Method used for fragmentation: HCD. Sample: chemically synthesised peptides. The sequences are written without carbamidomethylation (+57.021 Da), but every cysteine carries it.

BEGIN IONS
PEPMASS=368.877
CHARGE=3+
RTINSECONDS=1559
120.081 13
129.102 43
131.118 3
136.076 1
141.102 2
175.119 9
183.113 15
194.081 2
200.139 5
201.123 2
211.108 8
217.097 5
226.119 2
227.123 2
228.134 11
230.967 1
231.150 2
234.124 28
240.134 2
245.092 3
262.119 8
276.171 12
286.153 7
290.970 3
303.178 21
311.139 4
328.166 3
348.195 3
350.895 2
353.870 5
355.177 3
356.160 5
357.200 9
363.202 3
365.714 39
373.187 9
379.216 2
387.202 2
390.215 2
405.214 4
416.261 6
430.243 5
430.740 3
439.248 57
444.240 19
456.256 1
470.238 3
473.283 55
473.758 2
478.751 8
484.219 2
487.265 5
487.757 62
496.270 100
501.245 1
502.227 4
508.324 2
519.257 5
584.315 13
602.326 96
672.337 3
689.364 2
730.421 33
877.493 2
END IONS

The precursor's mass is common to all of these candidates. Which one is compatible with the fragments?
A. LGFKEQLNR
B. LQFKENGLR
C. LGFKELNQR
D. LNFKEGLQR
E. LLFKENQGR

Chosen: D (LNFKEGLQR).

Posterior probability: 99%
Fragment matches: 175.119 y1 | 303.178 y2 | 416.261 y3 | 473.283 y4 | 602.326 y5 | 730.421 y6 | 365.714 y6++ | 877.493 y7 | 439.248 y7++ | 496.270 y8++ | 228.134 b2 | 689.364 b6 | 286.153 y2-NH3 | 456.256 y4-NH3 | 584.315 y5-H2O | 357.200 y6-NH3++ | 430.243 y7-H2O++ | 430.740 y7-NH3++ | 487.265 y8-H2O++ | 487.757 y8-NH3++ | 211.108 b2-NH3 | 672.337 b6-NH3 | 200.139 a2 | 363.202 precursor-NH3+++ | 234.124 int. NF-CO | 262.119 int. NF | 276.171 int. FK | 387.202 int. FKE-H2O | 390.215 int. NFK | 405.214 int. FKE | 519.257 int. NFKE | 120.081 immonium F